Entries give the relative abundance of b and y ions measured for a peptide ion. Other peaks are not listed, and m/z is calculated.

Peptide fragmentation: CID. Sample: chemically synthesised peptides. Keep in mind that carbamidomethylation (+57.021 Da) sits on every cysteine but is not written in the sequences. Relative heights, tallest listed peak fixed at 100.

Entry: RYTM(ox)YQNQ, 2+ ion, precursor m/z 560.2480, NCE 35
261.119   25 y2
320.172   4 b2
389.178   7 y3
421.219   7 b3
430.192   7 b6(2+)
487.213   7 b7(2+)
552.241   100 y4
568.255   17 b4
699.277   4 y5
731.318   18 b5
800.324   3 y6
859.377   59 b6
973.420   23 b7

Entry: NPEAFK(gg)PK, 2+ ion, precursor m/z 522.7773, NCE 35
212.103   5 b2
244.166   100 y2
341.146   6 b3
412.183   8 b4
417.229   2 y6(2+)
449.725   1 b7(2+)
465.756   55 y7(2+)
486.303   14 y3
559.251   4 b5
633.372   22 y4
704.409   20 y5
801.389   20 b6
833.452   7 y6
898.442   2 b7
930.504   1 y7

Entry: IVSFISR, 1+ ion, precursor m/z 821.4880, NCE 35
262.151   15 y2
300.192   29 b3
375.235   16 y3
447.260   100 b4
522.303   82 y4
560.344   62 b5
609.336   45 y5
647.376   13 b6
708.404   44 y6

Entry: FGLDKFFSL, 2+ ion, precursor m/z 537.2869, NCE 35
205.097   20 b2
219.134   37 y2
281.155   4 b5(2+)
318.181   12 b3
366.202   8 y3
428.224   2 b7(2+)
433.208   26 b4
435.242   20 y7(2+)
463.753   3 y8(2+)
471.740   22 b8(2+)
513.271   8 y4
561.303   13 b5
641.366   21 y5
708.372   21 b6
756.393   73 y6
855.440   100 b7
869.477   48 y7
926.498   26 y8
942.472   59 b8

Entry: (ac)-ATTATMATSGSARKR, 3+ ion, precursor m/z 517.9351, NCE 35
175.119   3 y1
215.103   3 b2
303.214   1 y2
309.196   1 y5(2+)
316.150   4 b3
337.706   3 y6(2+)
381.222   2 y7(2+)
387.187   5 b4
431.746   6 y8(2+)
459.315   6 y3
467.265   19 y9(2+)
488.235   6 b5
532.785   25 y10(2+)
583.309   100 y11(2+)
619.276   98 b6
669.351   43 y13(2+)
674.406   1 y6
689.343   3 b14(2+)
690.313   2 b7
719.875   20 y14(2+)

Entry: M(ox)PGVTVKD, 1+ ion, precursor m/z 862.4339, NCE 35
245.095   3 b2
302.117   3 b3
361.208   1 y3
401.185   12 b4
462.256   22 y4
502.233   12 b5
561.324   6 y5
601.301   60 b6
618.346   100 y6
715.398   73 y7
729.396   50 b7